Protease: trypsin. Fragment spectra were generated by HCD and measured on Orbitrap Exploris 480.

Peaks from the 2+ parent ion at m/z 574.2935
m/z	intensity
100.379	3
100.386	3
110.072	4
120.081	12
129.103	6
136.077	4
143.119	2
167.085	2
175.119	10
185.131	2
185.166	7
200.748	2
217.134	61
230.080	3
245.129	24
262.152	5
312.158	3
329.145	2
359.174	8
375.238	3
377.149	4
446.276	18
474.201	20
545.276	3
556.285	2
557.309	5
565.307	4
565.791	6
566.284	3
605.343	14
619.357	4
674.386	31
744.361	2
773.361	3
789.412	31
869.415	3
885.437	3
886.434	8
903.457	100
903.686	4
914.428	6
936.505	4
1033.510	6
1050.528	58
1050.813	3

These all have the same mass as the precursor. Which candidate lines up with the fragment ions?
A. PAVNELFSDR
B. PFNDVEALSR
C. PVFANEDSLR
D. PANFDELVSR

Answer: B, PFNDVEALSR.

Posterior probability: 99%
Fragment assignments:
- 175.12: y1
- 262.15: y2
- 375.24: y3
- 446.28: y4
- 674.39: y6
- 789.41: y7
- 903.46: y8
- 1050.53: y9
- 245.13: b2
- 359.17: b3
- 474.20: b4
- 886.43: b8
- 557.31: y5-H2O
- 869.42: b8-NH3
- 217.13: a2
- 185.13: int. AL
- 230.08: int. ND
- 329.15: int. NDV
- 377.15: int. FND
- 120.08: imm(F)